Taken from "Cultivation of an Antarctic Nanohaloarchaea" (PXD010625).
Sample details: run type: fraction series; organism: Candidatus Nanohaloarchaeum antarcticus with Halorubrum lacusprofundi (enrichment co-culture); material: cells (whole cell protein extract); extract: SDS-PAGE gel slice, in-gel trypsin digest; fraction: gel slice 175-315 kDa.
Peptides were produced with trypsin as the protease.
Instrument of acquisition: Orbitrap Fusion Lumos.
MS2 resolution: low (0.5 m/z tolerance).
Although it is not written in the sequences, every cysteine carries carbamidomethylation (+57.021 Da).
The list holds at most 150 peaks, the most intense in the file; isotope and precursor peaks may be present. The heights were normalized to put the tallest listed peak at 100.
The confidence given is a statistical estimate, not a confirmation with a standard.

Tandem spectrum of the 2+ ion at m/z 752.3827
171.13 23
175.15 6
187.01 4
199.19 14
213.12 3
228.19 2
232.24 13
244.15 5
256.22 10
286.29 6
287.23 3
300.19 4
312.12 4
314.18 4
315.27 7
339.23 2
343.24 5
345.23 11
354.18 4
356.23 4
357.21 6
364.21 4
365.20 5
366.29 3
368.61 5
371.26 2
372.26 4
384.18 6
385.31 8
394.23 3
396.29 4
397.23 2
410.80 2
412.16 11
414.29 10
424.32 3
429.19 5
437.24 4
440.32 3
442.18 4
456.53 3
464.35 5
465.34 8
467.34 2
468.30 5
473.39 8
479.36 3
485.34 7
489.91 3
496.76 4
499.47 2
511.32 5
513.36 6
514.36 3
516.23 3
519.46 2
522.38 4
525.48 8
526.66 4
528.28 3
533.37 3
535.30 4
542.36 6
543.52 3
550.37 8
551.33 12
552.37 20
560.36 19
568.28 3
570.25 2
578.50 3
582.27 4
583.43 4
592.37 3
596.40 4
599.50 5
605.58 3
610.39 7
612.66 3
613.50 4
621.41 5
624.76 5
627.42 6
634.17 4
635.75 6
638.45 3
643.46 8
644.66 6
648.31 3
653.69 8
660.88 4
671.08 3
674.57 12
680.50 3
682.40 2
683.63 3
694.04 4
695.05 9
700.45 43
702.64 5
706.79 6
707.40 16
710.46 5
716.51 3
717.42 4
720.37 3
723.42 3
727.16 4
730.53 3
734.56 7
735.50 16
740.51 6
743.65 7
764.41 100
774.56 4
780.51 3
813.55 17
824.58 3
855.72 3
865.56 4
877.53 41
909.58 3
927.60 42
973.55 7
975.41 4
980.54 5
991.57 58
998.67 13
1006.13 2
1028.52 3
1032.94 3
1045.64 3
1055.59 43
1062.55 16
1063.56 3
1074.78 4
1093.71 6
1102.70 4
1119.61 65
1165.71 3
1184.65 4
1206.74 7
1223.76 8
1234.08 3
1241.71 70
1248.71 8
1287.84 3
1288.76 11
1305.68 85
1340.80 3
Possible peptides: no reliable match